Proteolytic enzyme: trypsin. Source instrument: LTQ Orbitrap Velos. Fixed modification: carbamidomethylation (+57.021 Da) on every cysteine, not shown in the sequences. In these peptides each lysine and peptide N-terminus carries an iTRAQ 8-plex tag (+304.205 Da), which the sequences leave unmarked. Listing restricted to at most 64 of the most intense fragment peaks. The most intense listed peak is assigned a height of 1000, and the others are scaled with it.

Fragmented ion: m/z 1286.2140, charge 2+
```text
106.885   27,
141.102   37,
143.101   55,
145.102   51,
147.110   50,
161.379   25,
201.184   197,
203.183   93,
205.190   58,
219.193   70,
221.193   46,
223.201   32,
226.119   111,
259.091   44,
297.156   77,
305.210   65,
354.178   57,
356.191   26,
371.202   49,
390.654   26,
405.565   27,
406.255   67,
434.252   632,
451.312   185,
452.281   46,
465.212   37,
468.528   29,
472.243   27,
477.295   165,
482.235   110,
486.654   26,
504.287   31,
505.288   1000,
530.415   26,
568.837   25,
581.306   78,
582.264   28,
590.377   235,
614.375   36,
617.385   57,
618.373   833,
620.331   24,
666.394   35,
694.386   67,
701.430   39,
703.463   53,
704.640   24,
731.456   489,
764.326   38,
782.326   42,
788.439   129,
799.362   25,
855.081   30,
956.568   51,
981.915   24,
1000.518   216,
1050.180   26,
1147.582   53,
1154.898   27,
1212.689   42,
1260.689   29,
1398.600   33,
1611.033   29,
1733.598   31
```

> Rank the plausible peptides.
EAILPQAGQVLFPDSSYK [near certain, 99%]

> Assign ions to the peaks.
ion	m/z
y1	451.312
y2	614.375
y4	788.439
y6	1000.518
y7	1147.582
b1	434.252
b2	505.288
b3	618.373
b4	731.456
b6	956.568
b9	1212.689
a1	406.255
a2	477.295
a3	590.377
a4	703.463
internal-PQ	226.119
internal-PQA	297.156
internal-AGQV	356.191
internal-ILPQ	452.281
internal-PQAGQ	482.235
tag ion	305.210

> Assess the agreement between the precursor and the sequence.
Taking 1286.2176 as the calculated m/z, the error equals -2.8 ppm.

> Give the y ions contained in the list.
y1, y2, y4, y6 and y7.